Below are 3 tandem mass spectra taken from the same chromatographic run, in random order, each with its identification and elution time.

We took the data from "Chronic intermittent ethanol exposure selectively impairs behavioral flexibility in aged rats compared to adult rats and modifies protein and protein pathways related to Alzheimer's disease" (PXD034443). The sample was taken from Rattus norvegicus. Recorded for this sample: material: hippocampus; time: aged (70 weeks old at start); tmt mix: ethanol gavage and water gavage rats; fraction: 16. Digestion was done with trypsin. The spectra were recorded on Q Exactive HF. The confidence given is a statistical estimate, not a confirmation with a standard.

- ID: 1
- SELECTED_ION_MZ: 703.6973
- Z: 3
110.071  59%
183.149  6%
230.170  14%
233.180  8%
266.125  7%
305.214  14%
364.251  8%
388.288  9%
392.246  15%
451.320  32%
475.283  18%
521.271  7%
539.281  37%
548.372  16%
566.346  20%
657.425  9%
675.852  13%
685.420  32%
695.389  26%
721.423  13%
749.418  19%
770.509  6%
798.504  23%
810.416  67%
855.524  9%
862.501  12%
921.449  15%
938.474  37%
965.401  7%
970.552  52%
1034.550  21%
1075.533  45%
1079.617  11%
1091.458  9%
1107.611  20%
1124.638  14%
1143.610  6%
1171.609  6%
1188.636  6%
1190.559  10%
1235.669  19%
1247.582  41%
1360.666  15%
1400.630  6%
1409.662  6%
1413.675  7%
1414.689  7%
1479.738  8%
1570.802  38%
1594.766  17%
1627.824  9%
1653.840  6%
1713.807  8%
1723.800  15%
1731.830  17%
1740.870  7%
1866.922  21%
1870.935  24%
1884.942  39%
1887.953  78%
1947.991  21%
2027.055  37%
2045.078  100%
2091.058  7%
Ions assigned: 451.320 = y1 +K[+304.2071]; 566.346 = y2 +D; 695.389 = y3 +E; 810.416 = y4 +D; 938.474 = y5 +Q; 1075.533 = y6 +H; 1190.559 = y7 +D; 1247.582 = y8 +G; 1360.666 = y9 +I; 1570.802 = y11 +PL; 392.246 = b1 +[+304.2071]-S; 539.281 = b2 +M[+15.9949]; 749.418 = b4 +PL; 862.501 = b5 +I; 1034.550 = b7 +GD; 1171.609 = b8 +H; 1414.689 = b10 +QD; 921.449 = y5-NH3; 1653.840 = y12-CH4SO; 475.283 = b2-CH4SO; 521.271 = b2-H2O; 685.420 = b4-CH4SO; 798.504 = b5-CH4SO; 855.524 = b6-CH4SO; 970.552 = b7-CH4SO; 1107.611 = b8-CH4SO; 1235.669 = b9-CH4SO; 1479.738 = b11-CH4SO; 1594.766 = b12-CH4SO; 364.251 = a1; 721.423 = a4; 1143.610 = a8; 266.125 = int(HQ); 110.071 = imm. H; 305.214 = whole tag
Ranking:
#1 [+304.2071]-SM[+15.9949]PLIGDHQDEDK[+304.2071] 99%
Recorded at 37.8 min

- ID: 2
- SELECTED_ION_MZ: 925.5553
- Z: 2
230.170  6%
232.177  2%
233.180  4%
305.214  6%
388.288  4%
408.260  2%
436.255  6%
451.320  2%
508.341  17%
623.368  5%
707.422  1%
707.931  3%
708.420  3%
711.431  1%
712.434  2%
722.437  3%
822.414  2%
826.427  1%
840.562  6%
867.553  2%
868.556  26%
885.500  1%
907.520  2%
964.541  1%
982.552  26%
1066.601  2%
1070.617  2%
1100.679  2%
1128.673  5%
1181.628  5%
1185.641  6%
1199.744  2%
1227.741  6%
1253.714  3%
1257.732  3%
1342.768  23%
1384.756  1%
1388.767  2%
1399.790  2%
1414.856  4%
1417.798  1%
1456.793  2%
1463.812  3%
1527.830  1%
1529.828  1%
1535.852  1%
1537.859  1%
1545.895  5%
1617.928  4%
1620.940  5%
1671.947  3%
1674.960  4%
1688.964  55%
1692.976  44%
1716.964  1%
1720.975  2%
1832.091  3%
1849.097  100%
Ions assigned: 451.320 = y1 +K[+304.2071]; 508.341 = y2 +G; 623.368 = y3 +D; 722.437 = y4 +V; 885.500 = y5 +Y; 982.552 = y6 +P; 1414.856 = y7 +K[+304.2071]; 707.931 = y7++; 436.255 = b1 +[+304.2071]-M; 868.556 = b2 +K[+304.2071]; 1128.673 = b4 +PY; 1227.741 = b5 +V; 1342.768 = b6 +D; 1399.790 = b7 +G; 964.541 = y6-H2O; 408.260 = a1; 840.562 = a2; 1100.679 = a4; 1199.744 = a5; 305.214 = whole tag
Ranking:
#1 [+304.2071]-MK[+304.2071]PYVDGK[+304.2071] 99%
Recorded at 45.8 min

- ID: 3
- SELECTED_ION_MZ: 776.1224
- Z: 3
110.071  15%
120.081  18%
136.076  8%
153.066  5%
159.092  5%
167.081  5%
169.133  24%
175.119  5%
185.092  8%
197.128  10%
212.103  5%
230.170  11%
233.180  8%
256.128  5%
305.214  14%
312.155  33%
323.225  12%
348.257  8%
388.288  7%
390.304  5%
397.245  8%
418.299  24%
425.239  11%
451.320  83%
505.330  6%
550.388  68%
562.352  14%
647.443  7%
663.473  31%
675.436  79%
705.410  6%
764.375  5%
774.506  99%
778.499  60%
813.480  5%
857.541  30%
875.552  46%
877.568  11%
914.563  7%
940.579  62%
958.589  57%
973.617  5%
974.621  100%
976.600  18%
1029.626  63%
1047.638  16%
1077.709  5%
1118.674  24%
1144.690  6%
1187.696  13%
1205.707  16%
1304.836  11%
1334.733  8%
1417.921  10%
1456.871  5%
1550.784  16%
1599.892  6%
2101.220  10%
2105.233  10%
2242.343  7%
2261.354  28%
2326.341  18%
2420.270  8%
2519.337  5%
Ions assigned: 451.320 = y1 +K[+304.2071]; 550.388 = y2 +V; 663.473 = y3 +I; 778.499 = y4 +D; 877.568 = y5 +V; 974.621 = y6 +P; 418.299 = b1 +[+304.2071]-I; 505.330 = b2 +S; 562.352 = b3 +G; 675.436 = b4 +L; 774.506 = b5 +V; 875.552 = b6 +T; 976.600 = b7 +T; 1047.638 = b8 +A; 1118.674 = b9 +A; 1205.707 = b10 +S; 1144.690 = y8-CH4SO; 857.541 = b6-H2O; 958.589 = b7-H2O; 1029.626 = b8-H2O; 1187.696 = b10-H2O; 1334.733 = b11-H2O; 1599.892 = b14-CH4SO; 390.304 = a1; 647.443 = a4; 2326.341 = p; 169.133 = int(PV-CO); 197.128 = int(PV); 312.155 = int(PVD); 425.239 = int(PVDI); 305.214 = whole tag
Ranking:
#1 [+304.2071]-ISGLVTTAASM[+15.9949]PVDIVK[+304.2071] 99%
Recorded at 86.4 min